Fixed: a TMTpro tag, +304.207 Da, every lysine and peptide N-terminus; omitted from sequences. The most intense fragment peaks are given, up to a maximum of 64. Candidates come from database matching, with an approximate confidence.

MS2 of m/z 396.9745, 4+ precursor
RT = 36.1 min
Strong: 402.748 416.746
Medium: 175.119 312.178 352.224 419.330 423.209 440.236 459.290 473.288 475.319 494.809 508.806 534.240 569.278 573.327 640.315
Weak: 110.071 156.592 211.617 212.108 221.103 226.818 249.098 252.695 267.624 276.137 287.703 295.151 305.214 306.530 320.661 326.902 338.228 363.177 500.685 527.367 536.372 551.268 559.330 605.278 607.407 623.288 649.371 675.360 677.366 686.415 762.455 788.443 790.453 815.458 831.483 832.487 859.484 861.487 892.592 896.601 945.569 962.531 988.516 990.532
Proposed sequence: LREEIAEQHR
Certainty: confident, 99%
Error: -1.0 ppm | Intensity explained: 59% | Cleavages seen: 8 of 9 | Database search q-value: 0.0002 | Measured neutral mass: 1583.869 Da | Stretches of unproven order: L1-R2
Matched peaks: {"110.071": "immonium H", "156.592": "y2++", "175.119": "y1+", "212.108": "y3-NH3++", "276.137": "y4-H2O++", "287.703": "b2++", "295.151": "y2-NH3+", "305.214": "cleaved tag", "312.178": "y2+", "320.661": "y5++", "352.224": "b3++", "416.746": "b4++", "423.209": "y3-NH3+", "440.236": "y3+", "473.288": "b5++", "508.806": "b6++", "551.268": "y4-H2O+", "569.278": "y4+", "573.327": "b7++", "623.288": "y5-NH3+", "640.315": "y5+", "686.415": "b3-NH3+", "815.458": "b4-NH3+", "832.487": "b4+", "945.569": "b5+"}

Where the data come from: Protease: trypsin. Instrument of acquisition: Orbitrap Fusion Lumos.